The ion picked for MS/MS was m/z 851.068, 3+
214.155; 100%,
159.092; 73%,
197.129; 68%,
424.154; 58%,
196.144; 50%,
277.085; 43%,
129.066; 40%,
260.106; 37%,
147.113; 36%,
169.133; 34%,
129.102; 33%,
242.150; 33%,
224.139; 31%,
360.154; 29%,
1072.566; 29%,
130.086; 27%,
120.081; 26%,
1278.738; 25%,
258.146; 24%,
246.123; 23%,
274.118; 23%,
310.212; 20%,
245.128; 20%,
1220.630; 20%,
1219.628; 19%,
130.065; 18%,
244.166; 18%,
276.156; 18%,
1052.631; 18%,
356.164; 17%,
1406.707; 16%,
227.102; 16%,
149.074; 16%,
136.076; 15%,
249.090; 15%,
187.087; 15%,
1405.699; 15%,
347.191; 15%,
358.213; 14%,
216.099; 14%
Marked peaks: 214.155 a2 | 159.092 imm(W) | 147.113 y1 | 129.102 y1-H2O | 242.150 b2 | 224.139 b2-H2O | 1072.566 y9 | 130.086 y1-NH3 | 120.081 imm(F) | 258.146 y2-H2O | 1220.630 y10 iso1 | 1219.628 y10 | 276.156 y2 | 356.164 b3-NH3 | 1406.707 y11 iso1 | 1405.699 y11 | 347.191 y3
Match: QIMQSWADGEWFTERPELAEK
Confidence: high, 90%
Intensity explained: 46% | Bond coverage: 7 of 20 | Source protein: Aconitate hydratase B (acnB, B4F0Y3) | Protein positions: 145-165 | Taxon: Proteus mirabilis | Precursor neutral mass: 2550.182 Da | Residues whose order the peaks leave open: Q1-I2, M3-E10, T13-L18

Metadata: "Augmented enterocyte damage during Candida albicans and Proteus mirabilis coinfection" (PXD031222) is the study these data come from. Species in the dataset: Candida albicans and Proteus mirabilis HI4320. Sample conditions: strain: HI4320; medium: KBM cell culture medium; treatment: none (unconditioned medium); time: 5 h. Proteins were subjected to digestion with trypsin. Spectra were acquired on Q Exactive HF.